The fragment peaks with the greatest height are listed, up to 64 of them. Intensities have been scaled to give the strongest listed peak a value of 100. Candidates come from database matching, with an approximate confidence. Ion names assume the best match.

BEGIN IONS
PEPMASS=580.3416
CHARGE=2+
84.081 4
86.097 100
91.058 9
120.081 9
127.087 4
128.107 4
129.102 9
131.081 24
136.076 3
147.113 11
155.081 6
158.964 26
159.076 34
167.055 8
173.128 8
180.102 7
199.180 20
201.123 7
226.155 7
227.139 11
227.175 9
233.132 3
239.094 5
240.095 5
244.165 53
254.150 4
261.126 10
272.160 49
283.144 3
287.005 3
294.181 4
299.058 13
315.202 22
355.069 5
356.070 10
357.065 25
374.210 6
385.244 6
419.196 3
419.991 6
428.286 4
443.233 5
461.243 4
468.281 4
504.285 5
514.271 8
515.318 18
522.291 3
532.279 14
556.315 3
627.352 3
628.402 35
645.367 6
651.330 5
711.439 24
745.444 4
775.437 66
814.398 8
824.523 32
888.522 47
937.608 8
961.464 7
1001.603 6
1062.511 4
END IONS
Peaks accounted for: y1 +K = 147.113, y2 +P = 244.165, y3 +A = 315.202, y4 +L = 428.286, y5 +S = 515.318, y6 +L = 628.402, y7 +M(+15.99) = 775.437, y8 +L = 888.522, y9 +L = 1001.603, b2 +SA = 159.076, b3 +L = 272.160, b4 +L = 385.244, b5 +M(+15.99) = 532.279, b6 +L = 645.367, y1-H2O = 129.102, y2-H2O = 226.155, y2-NH3 = 227.139, y7-CH4SO = 711.439, y8-CH4SO = 824.523, y9-CH4SO = 937.608, b3-H2O = 254.150, b5-CH4SO = 468.281, b5-H2O = 514.271, b6-H2O = 627.352, a2 = 131.081, a5 = 504.285, int. LS-CO = 173.128, int. LL-CO = 199.180, int. LS = 201.123, int. LL = 227.175, int. LM(+15.99)-CO = 233.132, int. LM(+15.99) = 261.126, int. LLM(+15.99) = 374.210, int. LM(+15.99)LS = 461.243, Imm-K-NH3 = 84.081, Imm-L/I = 86.097
Proposed peptide: SALLM(+15.99)LSLAPK - confident, 99%
Modifications: oxidation on M5
Elemental formula: C52H94N12O15S
Monoisotopic mass: 1158.6682 Da
Precursor mass error: +0.4 ppm
Share of listed intensity explained: 78%
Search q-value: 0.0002
Protein match: DUF2070-domain containing protein (NVIE_001540, A0A060HFG8)
Taxon: Nitrososphaera viennensis
Neutral mass: 1158.669 Da
Order taken from the database: S1-A2

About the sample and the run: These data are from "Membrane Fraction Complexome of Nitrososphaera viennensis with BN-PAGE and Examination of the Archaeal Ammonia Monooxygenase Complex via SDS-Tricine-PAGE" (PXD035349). The sample analysed here came from Nitrososphaera viennensis EN76. Proteins were subjected to digestion with trypsin. Recorded on Q Exactive HF. Fragments with a clear isotope pattern were recalculated as singly charged ions.